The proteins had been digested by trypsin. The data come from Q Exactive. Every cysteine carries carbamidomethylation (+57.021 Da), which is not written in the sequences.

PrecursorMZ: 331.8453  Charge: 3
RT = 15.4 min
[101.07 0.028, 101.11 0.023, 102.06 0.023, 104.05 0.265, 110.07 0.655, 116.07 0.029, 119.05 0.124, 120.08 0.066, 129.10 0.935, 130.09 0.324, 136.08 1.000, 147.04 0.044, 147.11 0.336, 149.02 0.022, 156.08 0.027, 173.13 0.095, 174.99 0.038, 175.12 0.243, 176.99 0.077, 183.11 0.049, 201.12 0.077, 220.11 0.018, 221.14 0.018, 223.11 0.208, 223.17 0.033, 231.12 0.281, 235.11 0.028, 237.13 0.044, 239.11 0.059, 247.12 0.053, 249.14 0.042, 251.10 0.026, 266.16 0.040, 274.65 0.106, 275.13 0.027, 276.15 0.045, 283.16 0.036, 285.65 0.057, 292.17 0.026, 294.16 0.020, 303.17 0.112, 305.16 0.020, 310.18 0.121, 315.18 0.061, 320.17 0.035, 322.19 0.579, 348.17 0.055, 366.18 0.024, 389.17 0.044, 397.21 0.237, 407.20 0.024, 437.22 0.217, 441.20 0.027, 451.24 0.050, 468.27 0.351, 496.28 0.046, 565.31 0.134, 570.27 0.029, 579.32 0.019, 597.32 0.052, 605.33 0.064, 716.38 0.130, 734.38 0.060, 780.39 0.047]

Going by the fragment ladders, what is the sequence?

At charge 3+, a precursor m/z of 331.8453 gives a neutral mass of 992.514 Da.

The y ladder begins at 19.018 (water plus a proton) and is read from the C-terminus:
y1 147.11: +128.09 = K
y2 310.18: +163.07 = Y
y4 496.28: +186.10 = a gap that could be S + V
y6 734.38: +238.10 = a gap that could be H + T
Remaining mass between the last y ion and MH+: 259.14 = a gap that could be K + M

b ladder from the N-terminus, baseline proton = 1.007:
b? 397.21: +396.20 = an unresolved gap
b? 597.32: +200.11 = a gap that could be L/I + S, or T + V
Gap between the last b ion and the whole peptide (MH+, less water): 378.19 = an unresolved gap

Given the precursor mass, the b ion at 397.21 and the y ion at 734.38 break bonds that are 137.06 apart: H
Given the precursor mass, the b ion at 397.21 and the y ion at 496.28 break bonds that are 101.04 apart: T
Given the precursor mass, the b ion at 597.32 and the y ion at 496.28 break bonds that are 99.07 apart: V
Given the precursor mass, the b ion at 597.32 and the y ion at 310.18 break bonds that are 87.03 apart: S

What the steps support is (259.14 Da)HTVSYK; they leave the rest open.

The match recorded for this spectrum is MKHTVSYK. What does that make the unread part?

259.14: MK, 259.135 by calculation
The whole peptide comes to 992.511 Da, against 992.514 measured.

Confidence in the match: near certain
Assigned peaks: imm. K at 101.11, imm. M at 104.05, imm. H at 110.07, y1-H2O at 129.10, y1-NH3 at 130.09, imm. Y at 136.08, y1 at 147.11, y2 at 310.18, b3 at 397.21, y4 at 496.28, b5-H2O at 579.32, b5 at 597.32, y6-H2O at 716.38, y6 at 734.38